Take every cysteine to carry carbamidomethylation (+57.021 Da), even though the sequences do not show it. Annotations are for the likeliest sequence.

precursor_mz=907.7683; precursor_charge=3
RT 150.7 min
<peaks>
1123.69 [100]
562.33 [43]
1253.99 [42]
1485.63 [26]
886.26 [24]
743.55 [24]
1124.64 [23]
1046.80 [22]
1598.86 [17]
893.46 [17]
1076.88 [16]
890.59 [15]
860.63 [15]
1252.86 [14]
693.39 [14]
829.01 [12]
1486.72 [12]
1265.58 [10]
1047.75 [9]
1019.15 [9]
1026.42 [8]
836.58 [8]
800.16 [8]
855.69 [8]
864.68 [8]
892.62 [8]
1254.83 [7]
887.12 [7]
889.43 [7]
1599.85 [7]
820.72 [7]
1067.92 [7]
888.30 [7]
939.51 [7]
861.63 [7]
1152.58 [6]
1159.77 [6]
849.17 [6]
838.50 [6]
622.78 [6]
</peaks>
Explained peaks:
ion	m/z
y10^2+	562.33
y6	693.39
b12^2+	743.55
b13^2+	800.16
y8	939.51
y9	1026.42
y10	1123.69
y10 isotope	1124.64
b9	1152.58
b10	1265.58
b12	1485.63
b12 isotope	1486.72
b13	1598.86
b13 isotope	1599.85
Best match: FIDTCAEWEIYGIPSFVVFNEGK (very likely)
Modifications: only the fixed ones
Molecular formula: C128H181N27O37S
Theoretical neutral mass: 2720.2832 Da
Intensity explained: 50%
Bonds covered: 7 of 22

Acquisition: The sample material stems from Bacillus subtilis subsp. subtilis str. 168. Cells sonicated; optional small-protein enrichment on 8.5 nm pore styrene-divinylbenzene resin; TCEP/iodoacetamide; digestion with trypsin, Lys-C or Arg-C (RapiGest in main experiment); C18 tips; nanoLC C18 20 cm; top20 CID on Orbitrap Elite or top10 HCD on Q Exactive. Recorded for this sample: strain: 168 trp+; material: cells; extract: Lys-C digest; method: LTQ Orbitrap Elite, CID. Proteins were subjected to digestion with trypsin. Acquired with CID fragmentation. Expect fragment mass errors of up to 0.5 m/z.